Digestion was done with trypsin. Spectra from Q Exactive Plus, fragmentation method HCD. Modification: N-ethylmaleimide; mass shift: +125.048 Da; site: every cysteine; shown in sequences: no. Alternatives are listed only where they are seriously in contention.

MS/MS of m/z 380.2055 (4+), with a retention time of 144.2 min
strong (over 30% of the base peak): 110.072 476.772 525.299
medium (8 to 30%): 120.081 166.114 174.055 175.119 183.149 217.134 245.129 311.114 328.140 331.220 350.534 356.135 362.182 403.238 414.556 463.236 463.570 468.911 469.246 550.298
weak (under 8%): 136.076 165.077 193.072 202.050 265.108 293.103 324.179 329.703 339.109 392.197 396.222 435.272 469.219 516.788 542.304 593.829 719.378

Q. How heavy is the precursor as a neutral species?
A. By the relation M = (m/z − 1.00728) × 4, M is 1516.793 Da.

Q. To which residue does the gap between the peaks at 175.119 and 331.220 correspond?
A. A residue mass of 156.101, that of arginine (R), matches the observed gap of 156.101.

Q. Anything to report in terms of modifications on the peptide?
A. Yes, this peptide has dioxidation on W2.

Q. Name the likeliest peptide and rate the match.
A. IW[Dioxidation]HPFFVLDRR 85%

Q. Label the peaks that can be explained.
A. 175.119 is y(1), 331.220 is y(2), 166.114 is y(2)++, 329.703 is y(5)++, 403.238 is y(6)++, 476.772 is y(7)++, 525.299 is y(8)++, 350.534 is y(8)+++, 593.829 is y(9)++, 396.222 is y(9)+++, 468.911 is y(10)+++, 469.219 is b(3), 542.304 is y(4)-NH3, 516.788 is y(8)-NH3++, 217.134 is int. PF-CO, 245.129 is int. PF, 328.140 is int. W[Dioxidation]H-CO, 356.135 is int. W[Dioxidation]H, 392.197 is int. PFF, 719.378 is int. PFFVLD, 110.072 is imm H, 120.081 is imm F, 469.246 is y(10)+++ isotope

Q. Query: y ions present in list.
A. y1, y2, y5, y6, y7, y8, y9 and y10.